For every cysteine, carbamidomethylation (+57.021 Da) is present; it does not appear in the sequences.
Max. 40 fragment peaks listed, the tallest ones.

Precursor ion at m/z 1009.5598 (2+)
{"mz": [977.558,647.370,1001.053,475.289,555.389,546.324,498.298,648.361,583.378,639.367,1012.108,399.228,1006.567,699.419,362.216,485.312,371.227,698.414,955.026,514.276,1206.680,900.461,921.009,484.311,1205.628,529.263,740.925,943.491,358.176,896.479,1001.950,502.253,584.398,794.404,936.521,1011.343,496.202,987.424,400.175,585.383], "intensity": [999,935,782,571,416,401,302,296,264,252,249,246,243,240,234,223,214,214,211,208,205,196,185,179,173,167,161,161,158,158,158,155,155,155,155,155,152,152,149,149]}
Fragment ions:
  371.227 b(3)
  475.289 y(4)
  484.311 b(4)
  546.324 y(5)
  555.389 a(5)
  583.378 b(5)
  647.370 y(6)
  698.414 b(6)
  936.521 b(17)^2
  1001.053 precursor-NH3^2
  1006.567 y(9)
  1206.680 y(11)
Proposed peptide: IKELVDNSLM[Oxidation]LVTALNTK 99%
Calculated mass: 2017.1129 Da; Backbone bonds with an ion: 10 of 17

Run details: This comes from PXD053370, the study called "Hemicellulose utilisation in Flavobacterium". Sampled organism(s): Flavobacterium sp. F52. Protease: trypsin. Instrument for these spectra: Orbitrap Fusion.